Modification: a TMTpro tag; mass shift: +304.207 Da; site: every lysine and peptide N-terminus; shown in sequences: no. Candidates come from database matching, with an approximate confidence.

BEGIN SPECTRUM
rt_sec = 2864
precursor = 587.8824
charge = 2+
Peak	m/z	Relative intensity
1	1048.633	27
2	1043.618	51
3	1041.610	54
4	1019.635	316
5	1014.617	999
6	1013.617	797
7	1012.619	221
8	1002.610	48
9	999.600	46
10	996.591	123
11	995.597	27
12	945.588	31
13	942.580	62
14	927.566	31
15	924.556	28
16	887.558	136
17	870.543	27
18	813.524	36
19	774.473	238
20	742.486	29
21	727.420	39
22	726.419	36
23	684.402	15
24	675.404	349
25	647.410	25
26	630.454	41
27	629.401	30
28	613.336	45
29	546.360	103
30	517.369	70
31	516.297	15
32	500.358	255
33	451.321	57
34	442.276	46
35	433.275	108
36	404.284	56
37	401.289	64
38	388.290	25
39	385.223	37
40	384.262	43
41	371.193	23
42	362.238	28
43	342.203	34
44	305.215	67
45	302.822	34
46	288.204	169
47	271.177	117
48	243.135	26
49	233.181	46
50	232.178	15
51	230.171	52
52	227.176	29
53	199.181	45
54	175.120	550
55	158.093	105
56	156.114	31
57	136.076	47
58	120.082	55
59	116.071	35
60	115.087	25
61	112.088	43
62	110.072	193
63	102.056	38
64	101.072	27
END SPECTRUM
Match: GAIEVLIR (near certain)
Modified residues: only the fixed ones; Calculated mass: 1173.7406 Da; Precursor error: +8.2 ppm; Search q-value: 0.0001; Source protein: RNA-binding protein 25 (Rbm25, B2RY56); Organism: Mus musculus; Observed mass: 1173.750 Da
Fragment ions:
102.06 imm. E
112.09 imm. R-NH3
158.09 y1-NH3
175.12 y1
271.18 y2-NH3
288.20 y2
305.22 tag ion
342.20 int. IEV
362.24 b1
384.26 y3-NH3
401.29 y3
433.28 b2
500.36 y4
546.36 b3
629.40 y5
647.41 a4
675.40 b4
742.49 y6
774.47 b5
813.52 y7
887.56 b6

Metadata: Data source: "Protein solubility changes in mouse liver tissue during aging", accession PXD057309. Organism(s): Mus musculus. Conditions of this sample: run type: fraction series; material: liver; fraction: 48. Protease for the digest: trypsin. Note that the data were acquired on Orbitrap Exploris 480 with HCD fragmentation.